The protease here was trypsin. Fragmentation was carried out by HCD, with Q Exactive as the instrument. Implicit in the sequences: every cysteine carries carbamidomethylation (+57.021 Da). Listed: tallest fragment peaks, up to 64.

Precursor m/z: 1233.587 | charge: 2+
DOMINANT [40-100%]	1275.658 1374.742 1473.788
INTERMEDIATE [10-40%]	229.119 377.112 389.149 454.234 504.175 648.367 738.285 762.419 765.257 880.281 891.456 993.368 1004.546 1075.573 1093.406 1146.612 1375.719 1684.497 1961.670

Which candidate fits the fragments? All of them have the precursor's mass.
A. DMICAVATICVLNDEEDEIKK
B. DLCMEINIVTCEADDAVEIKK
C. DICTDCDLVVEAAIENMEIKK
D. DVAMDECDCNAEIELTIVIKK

C (DICTDCDLVVEAAIENMEIKK). b and y ions that find a matching peak: 0 for A, 2 for B, 14 for C and 0 for D.

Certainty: almost certain
Explained peaks:
m/z 648.37: y5
m/z 762.42: y6
m/z 891.46: y7
m/z 1004.55: y8
m/z 1075.57: y9
m/z 1146.61: y10
m/z 1275.66: y11
m/z 1374.74: y12
m/z 1473.79: y13
m/z 229.12: b2
m/z 389.15: b3
m/z 765.26: b6
m/z 880.28: b7
m/z 993.37: b8
m/z 377.11: int. CTD
m/z 504.18: int. DCDL